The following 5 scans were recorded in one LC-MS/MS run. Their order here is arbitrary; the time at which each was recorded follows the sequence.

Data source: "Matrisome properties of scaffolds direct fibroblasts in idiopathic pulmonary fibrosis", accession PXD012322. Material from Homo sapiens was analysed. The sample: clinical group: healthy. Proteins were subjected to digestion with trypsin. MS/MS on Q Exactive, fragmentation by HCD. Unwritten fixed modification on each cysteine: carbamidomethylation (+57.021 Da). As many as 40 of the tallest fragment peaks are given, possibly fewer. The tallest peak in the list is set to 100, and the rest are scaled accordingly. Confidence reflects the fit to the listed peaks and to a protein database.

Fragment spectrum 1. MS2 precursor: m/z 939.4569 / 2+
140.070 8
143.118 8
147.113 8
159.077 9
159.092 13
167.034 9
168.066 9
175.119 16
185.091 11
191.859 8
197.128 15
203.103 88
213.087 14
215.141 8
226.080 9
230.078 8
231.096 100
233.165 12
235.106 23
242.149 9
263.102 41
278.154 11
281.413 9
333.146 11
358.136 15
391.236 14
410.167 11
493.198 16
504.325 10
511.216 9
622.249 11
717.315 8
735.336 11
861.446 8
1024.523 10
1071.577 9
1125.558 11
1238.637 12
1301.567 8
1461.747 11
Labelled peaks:
y1 147.113
y2 278.154
y3 391.236
y4 504.325
y7 861.446
y8 1024.523
y9 1125.558
y10 1238.637
b2 231.096
b4 493.198
b2-H2O 213.087
b5-H2O 622.249
b6-H2O 735.336
a2 203.103
IT-H2O internal 197.128
IT internal 215.141
DN internal 230.078
FD-CO internal 235.106
QL internal 242.149
FD internal 263.102
DNQ internal 358.136
FDF internal 410.167
Best hit: TEFDFITYDNQLLMK (prob. 0.99)
Recorded at 50.1 min

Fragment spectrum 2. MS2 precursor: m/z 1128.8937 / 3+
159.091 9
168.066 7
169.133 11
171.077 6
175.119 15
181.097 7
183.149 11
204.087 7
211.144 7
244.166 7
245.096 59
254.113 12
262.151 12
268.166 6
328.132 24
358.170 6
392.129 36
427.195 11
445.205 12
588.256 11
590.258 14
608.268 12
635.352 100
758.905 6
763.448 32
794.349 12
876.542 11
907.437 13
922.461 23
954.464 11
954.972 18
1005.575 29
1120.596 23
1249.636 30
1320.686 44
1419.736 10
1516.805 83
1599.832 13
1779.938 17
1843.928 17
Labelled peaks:
y1 175.119
y2 262.151
y5 635.352
y6 763.448
y8 1005.575
y9 1120.596
y10 1249.636
y11 1320.686
y12 1419.736
y13 1516.805
y13²⁺ 758.905
y16²⁺ 954.464
b3 358.170
b4 445.205
b5 608.268
b6 794.349
b7 907.437
y14-CH4SO 1599.832
y16-CH4SO 1843.928
y16-CH4SO²⁺ 922.461
b3-NH3²⁺ 171.077
b4-H2O 427.195
b5-H2O 590.258
PL-CO internal 183.149
PL internal 211.144
PM(ox) internal 245.096
PVA internal 268.166
PM(ox)M(ox) internal 392.129
PM(ox)M(ox)PV internal 588.256
imm(W) 159.091
y16²⁺ iso1 954.972
Best hit: NDKSYWLSTTAPLPM(ox)M(ox)PVAEDEIKPYISR (prob. 0.98)
Recorded at 42.5 min

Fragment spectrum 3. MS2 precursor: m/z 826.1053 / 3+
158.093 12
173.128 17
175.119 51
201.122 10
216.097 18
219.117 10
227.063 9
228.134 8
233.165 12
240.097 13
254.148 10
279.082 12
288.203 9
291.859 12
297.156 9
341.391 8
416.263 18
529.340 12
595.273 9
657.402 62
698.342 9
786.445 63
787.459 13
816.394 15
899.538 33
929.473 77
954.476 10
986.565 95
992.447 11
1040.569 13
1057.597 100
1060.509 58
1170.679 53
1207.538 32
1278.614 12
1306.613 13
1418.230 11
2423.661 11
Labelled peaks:
y1 175.119
y2 288.203
y3 416.263
y4 529.340
y5 657.402
y6 786.445
y7 899.538
y8 986.565
y9 1057.597
y10 1170.679
b2 216.097
b7 816.394
b8 929.473
b9 1060.509
b10 1207.538
b11 1306.613
y1-NH3 158.093
y9-NH3 1040.569
b3-H2O 297.156
b10-H2O²⁺ 595.273
a11 1278.614
TV-CO internal 173.128
TV internal 201.122
MM(ox) internal 279.082
Best hit: NTVSREELMM(ox)VLASLEQLQIR (prob. 0.95)
Recorded at 53.9 min

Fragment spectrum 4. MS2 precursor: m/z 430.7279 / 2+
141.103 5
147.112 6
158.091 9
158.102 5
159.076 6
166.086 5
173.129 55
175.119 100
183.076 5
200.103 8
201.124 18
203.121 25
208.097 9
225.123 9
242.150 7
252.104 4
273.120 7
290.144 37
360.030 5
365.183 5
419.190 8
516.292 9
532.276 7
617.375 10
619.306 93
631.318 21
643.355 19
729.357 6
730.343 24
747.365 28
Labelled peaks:
y1 175.119
y2 290.144
y3 419.190
y4 532.276
y5 619.306
y6 747.365
b2 242.150
y1-NH3 158.091
y2-NH3 273.120
y6-H2O 729.357
y6-NH3 730.343
y6-H2O²⁺ 365.183
b2-NH3 225.123
SL-CO internal 173.129
SL internal 201.124
Best hit: IQSLEDR (prob. 0.99)
Recorded at 16.7 min

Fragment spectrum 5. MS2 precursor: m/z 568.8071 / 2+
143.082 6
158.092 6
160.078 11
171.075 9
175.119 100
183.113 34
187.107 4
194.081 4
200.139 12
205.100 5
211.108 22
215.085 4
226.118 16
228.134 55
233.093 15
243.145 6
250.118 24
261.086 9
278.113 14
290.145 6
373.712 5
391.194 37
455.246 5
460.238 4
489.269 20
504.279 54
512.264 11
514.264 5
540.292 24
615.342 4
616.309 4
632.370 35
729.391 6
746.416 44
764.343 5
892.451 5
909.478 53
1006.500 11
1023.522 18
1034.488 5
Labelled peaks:
y1 175.119
y2 290.145
y4 504.279
y5 632.370
y7 909.478
y7²⁺ 455.246
y8 1023.522
y8²⁺ 512.264
b2 228.134
b3 391.194
b6 746.416
b6²⁺ 373.712
y1-NH3 158.092
y5-NH3 615.342
y7-NH3 892.451
y8-NH3 1006.500
b2-NH3 211.108
b5-NH3 616.309
b6-NH3 729.391
a2 200.139
NK internal 243.145
NY-CO internal 250.118
NY internal 278.113
Best hit: LNYNKLTDR (prob. 0.99)
Recorded at 20.2 min